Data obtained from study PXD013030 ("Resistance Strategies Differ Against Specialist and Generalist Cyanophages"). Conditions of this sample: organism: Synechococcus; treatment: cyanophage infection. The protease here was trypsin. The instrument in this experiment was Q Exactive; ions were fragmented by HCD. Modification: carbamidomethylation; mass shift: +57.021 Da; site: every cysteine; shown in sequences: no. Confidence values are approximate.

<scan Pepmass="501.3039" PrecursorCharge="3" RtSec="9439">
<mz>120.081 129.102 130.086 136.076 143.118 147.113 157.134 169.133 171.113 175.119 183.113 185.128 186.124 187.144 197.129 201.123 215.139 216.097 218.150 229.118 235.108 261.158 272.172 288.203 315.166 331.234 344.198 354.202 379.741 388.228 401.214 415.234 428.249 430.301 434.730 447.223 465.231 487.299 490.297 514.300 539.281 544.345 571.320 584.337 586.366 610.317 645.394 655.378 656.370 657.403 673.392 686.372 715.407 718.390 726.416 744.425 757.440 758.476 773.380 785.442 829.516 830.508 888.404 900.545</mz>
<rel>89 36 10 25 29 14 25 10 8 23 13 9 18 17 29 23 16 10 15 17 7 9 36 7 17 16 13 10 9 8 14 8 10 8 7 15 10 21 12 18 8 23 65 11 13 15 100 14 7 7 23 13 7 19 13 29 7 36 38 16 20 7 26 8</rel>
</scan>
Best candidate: GKTTLTAAITNVLAK
Confidence in the match: very high
Monoisotopic mass: 1500.8875 Da | Mass error: +1.5 ppm | Cleavages seen: 10 of 14 | Neutral mass: 1500.890 Da
Peak assignments: 129.102 [y(1)-H2O], 130.086 [y(1)-NH3], 147.113 [y(1)], 186.124 [b(2)], 201.123 [y(2)-NH3], 218.150 [y(2)], 315.166 [internal-TNV], 331.234 [y(3)], 379.741 [y(7)++], 428.249 [internal-ITNV], 430.301 [y(4)], 544.345 [y(5)], 584.337 [b(6)-H2O], 645.394 [y(6)], 655.378 [b(7)-H2O], 673.392 [b(7)], 726.416 [b(8)-H2O], 744.425 [b(8)], 758.476 [y(7)], 829.516 [y(8)], 900.545 [y(9)]